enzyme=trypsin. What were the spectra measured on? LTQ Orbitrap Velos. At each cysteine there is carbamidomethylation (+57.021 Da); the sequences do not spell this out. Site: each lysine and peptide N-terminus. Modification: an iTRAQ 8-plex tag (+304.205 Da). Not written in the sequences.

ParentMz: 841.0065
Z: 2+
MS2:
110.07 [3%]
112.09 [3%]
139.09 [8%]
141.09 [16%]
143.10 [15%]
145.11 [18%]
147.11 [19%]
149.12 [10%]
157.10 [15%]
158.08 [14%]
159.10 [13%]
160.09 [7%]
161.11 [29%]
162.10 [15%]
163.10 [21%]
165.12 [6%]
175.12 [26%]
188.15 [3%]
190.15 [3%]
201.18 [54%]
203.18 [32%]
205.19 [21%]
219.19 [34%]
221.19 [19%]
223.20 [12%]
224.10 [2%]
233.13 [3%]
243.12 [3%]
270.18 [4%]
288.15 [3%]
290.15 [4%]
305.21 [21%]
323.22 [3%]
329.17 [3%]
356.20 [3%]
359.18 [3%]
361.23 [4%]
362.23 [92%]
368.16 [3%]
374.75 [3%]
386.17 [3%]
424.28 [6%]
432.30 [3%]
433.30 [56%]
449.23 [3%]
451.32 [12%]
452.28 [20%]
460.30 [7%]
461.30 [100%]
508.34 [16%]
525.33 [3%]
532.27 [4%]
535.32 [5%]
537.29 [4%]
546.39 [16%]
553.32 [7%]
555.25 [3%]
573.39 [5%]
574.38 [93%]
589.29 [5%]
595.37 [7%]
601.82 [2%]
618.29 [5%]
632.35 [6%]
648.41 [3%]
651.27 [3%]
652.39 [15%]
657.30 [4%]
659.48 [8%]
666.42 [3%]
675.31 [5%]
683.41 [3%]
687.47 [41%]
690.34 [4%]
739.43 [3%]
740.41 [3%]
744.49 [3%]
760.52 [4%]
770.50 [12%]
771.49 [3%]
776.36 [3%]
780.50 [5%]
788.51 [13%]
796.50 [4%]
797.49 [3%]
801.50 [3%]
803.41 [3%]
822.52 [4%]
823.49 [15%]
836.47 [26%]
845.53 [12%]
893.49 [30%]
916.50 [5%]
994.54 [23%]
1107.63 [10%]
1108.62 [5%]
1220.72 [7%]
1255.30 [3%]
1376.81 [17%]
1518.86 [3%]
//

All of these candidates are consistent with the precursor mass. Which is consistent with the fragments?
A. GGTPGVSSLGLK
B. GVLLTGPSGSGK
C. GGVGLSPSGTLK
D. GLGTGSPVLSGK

Option B.

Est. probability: 0.99
Peak identities: 451.32 (y1); 508.34 (y2); 595.37 (y3); 652.39 (y4); 739.43 (y5); 836.47 (y6); 893.49 (y7); 994.54 (y8); 1107.63 (y9); 1220.72 (y10); 362.23 (b1); 461.30 (b2); 574.38 (b3); 687.47 (b4); 788.51 (b5); 845.53 (b6); 770.50 (b5-H2O); 433.30 (a2); 546.39 (a3); 659.48 (a4); 760.52 (a5); 305.21 (whole tag)